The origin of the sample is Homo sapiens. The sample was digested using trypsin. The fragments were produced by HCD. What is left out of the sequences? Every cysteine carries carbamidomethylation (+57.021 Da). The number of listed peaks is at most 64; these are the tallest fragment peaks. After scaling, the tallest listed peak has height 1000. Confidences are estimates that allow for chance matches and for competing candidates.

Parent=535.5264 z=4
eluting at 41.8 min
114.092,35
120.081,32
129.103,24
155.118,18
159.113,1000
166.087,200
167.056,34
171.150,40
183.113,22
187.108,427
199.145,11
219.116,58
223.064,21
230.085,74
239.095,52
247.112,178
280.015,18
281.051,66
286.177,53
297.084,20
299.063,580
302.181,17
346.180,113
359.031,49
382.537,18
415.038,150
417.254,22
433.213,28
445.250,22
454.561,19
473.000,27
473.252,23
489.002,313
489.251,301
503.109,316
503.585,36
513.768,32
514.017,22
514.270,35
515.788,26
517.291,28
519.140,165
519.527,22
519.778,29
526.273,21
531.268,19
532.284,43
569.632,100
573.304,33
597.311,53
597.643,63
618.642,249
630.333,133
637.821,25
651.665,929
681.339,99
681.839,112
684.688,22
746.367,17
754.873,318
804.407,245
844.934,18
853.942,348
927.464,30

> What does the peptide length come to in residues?
The peptide has 18 residues.

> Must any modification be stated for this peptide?
Yes. The peptide carries the following: oxidation on M4.

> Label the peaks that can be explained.
120.081: imm. F, 129.103: y(1)-18, 159.113: a(2), 171.150: int VV-28, 187.108: b(2), 199.145: int VV, 219.116: int VM[Oxidation]-28, 247.112: int VM[Oxidation], 286.177: b(3), 346.180: int VVM[Oxidation], 382.537: y(9)(3+), 433.213: b(4), 445.250: int VVM[Oxidation]V, 454.561: y(11)(3+), 489.002: y(16)(4+), 489.251: y(16)(4+)+i, 503.585: y(12)(3+), 513.768: y(17)(4+), 514.017: y(17)(4+)+i, 514.270: b(5)-18, 515.788: y(8)(2+), 519.527: precursor-64(4+), 519.778: precursor-64(4+)+i, 531.268: precursor-17(4+), 532.284: b(5), 569.632: y(14)(3+), 573.304: y(9)(2+), 618.642: y(15)(3+), 637.821: y(10)(2+), 651.665: y(16)(3+), 681.339: y(11)(2+), 681.839: y(11)(2+)+i, 684.688: y(17)(3+), 746.367: y(12)-17(2+), 754.873: y(12)(2+), 804.407: y(13)(2+), 844.934: y(14)-18(2+), 853.942: y(14)(2+), 927.464: y(15)(2+)

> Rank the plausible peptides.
{"SVVM[Oxidation]VVFSEDKNRDEQLK": 0.99}